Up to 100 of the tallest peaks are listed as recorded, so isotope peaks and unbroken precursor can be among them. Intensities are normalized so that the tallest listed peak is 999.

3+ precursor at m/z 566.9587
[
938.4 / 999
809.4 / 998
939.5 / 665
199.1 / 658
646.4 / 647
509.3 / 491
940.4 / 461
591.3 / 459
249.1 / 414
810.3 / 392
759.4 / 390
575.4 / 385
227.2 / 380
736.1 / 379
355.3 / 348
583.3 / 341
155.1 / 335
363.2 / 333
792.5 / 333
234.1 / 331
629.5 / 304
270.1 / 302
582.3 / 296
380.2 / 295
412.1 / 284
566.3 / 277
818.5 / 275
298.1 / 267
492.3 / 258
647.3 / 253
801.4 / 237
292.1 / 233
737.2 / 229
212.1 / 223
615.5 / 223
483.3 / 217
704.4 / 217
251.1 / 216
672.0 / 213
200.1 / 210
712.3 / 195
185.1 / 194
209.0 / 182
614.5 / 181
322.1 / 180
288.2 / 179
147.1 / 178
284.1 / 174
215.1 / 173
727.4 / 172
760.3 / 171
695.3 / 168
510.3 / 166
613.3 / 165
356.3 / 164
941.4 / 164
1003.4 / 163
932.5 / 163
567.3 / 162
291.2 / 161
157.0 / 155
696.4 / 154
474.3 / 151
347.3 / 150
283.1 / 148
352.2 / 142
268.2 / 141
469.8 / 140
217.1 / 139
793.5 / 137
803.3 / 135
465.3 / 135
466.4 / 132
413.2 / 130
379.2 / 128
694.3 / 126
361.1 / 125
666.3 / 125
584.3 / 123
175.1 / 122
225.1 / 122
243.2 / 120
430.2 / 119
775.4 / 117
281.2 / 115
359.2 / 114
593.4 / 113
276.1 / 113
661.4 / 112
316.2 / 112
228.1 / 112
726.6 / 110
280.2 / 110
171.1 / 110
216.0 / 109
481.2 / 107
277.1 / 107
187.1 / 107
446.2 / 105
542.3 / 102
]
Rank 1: R(+10.01)NVEGQDMLYQSLK(+8.01)
Confidence in the match: confident, 99%
PTMs: a heavy SILAC label on R1 and a heavy SILAC label on K14 | Molecular formula: C59[13C]12H117N15[15N]6O24S | Calculated mass: 1697.8526 Da | Explained intensity: 26% | Neutral mass: 1697.854 Da | Order not shown by the fragments: R1-N2, G5-Q6
Assignments: y1 at 155.1, y2 at 268.2, b2 at 281.2, a3 at 352.2, y3 at 355.3, b3-NH3 at 363.2, b3 at 380.2, y4-H2O at 465.3, y4 at 483.3, b4-NH3 at 492.3, b4 at 509.3, b4 isotope at 510.3, y5 at 646.4, y5 isotope at 647.3, a6 at 666.3, b6 at 694.3, y6 at 759.4, y6 isotope at 760.3, b7 at 809.4, b7 isotope at 810.3

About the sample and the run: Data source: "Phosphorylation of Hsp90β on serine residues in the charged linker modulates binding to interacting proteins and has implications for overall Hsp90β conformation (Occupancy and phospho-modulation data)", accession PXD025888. Taxonomy: Homo sapiens. MS used: Orbitrap Fusion. Fragment tolerance: 0.5 m/z.